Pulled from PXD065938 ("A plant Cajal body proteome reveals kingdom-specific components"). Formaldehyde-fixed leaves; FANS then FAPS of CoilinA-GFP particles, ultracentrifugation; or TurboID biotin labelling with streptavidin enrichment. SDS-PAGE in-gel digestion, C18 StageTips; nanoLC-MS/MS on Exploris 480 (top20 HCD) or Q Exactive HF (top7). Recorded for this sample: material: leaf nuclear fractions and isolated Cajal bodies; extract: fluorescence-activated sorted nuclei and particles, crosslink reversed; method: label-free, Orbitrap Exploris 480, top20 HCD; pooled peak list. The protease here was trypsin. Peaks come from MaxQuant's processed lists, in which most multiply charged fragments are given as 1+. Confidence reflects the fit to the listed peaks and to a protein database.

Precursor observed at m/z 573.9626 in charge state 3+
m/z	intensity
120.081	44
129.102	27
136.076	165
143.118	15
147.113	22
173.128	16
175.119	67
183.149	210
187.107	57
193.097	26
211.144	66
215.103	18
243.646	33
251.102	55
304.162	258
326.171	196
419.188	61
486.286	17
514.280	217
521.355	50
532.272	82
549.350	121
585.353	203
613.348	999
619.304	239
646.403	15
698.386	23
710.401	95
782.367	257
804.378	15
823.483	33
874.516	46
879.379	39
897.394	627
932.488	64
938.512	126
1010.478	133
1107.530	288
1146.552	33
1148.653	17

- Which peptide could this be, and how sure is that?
  M(+15.99)RPLVPIDYSIDER
Posterior probability: 99%

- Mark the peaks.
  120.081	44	?
129.102	27	?
136.076	165	Imm-Y
143.118	15	?
147.113	22	?
173.128	16	?
175.119	67	y1
183.149	210	internal PL-CO
187.107	57	?
193.097	26	?
211.144	66	internal PL
215.103	18	?
243.646	33	?
251.102	55	internal YS
304.162	258	y2
326.171	196	internal PID
419.188	61	y3
486.286	17	a4
514.280	217	b4
521.355	50	?
532.272	82	y4
549.350	121	b5-CH4SO
585.353	203	a5
613.348	999	b5
619.304	239	y5
646.403	15	b6-CH4SO
698.386	23	?
710.401	95	b6
782.367	257	y6
804.378	15	?
823.483	33	b7
874.516	46	b8-CH4SO
879.379	39	y7-H2O
897.394	627	y7
932.488	64	?
938.512	126	b8
1010.478	133	y8
1107.530	288	y9
1146.552	33	?
1148.653	17	?

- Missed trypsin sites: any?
  Zero.

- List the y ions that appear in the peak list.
  y1, y2, y3, y4, y5, y6, y7, y8 and y9.

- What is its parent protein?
  RNA-binding protein 25 isoform X1 (LOC104227436, A0A1U7WDD0, Nicotiana sylvestris), residues 720 to 733; it is shared, with other genes numbering 2.